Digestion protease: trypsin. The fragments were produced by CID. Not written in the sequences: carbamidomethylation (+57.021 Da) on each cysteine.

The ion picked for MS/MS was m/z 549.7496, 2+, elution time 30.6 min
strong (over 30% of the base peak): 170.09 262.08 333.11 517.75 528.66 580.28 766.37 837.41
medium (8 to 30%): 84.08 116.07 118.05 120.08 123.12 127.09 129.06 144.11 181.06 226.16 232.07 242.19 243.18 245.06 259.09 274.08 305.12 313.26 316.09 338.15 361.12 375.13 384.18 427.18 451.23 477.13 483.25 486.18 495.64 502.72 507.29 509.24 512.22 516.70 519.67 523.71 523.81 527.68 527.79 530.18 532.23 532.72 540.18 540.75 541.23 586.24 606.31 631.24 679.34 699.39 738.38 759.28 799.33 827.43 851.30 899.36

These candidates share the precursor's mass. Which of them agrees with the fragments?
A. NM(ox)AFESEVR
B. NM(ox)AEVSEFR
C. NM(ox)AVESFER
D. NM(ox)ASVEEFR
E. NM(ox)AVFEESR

It is D, NM(ox)ASVEEFR. Matched ions (b and y): 3 for A, 4 for B, 4 for C, 6 for D and 3 for E.

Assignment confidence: 0.99
Fragment matches: 451.23 y3, 580.28 y4, 679.34 y5, 766.37 y6, 837.41 y7, 262.08 b2, 245.06 b2-NH3, 316.09 b3-NH3, 631.24 b6-NH3, 759.28 b7-H2O, 305.12 a3, 517.75 prec-CH4SO(2+), 540.75 prec-H2O(2+), 541.23 prec-NH3(2+), 120.08 immonium F